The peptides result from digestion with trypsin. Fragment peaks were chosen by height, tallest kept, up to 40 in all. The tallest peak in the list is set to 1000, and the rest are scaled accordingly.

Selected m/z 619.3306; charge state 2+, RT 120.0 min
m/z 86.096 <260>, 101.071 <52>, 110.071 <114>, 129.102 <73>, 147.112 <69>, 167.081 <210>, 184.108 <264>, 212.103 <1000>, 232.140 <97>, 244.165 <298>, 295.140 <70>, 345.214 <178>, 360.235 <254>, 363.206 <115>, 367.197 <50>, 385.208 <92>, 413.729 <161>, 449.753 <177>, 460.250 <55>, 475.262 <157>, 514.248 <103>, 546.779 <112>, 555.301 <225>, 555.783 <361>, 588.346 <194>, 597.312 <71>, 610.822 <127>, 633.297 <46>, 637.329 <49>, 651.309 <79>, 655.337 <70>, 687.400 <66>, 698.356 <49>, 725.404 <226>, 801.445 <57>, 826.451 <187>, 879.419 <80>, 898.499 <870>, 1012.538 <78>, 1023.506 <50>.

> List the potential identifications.
GAPNPNTQITPK (almost certain)

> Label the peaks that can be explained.
y8 (898.499), y2 (244.165), immonium L/I (86.096), y10²⁺ (555.301), y3 (345.214), y8²⁺ (449.753), prec-NH3²⁺ (610.822), y9 (1012.538), y1-H2O (129.102), int. PNTQIT (655.337), y1 (147.112), y6 (687.400), y7 (801.445), a2 (101.071)

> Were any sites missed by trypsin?
No.

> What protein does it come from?
Beta-lactamase (HG562_03760, A0AAE7P6S6, Helicobacter pylori), residues 40 to 51 (not unique: other genes encoding it, 25).

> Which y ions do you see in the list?
y1, y2, y3, y6, y7, y8, y9 and y10.

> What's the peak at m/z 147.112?
m/z 147.112 is y1: the last residue (K), charge 1+.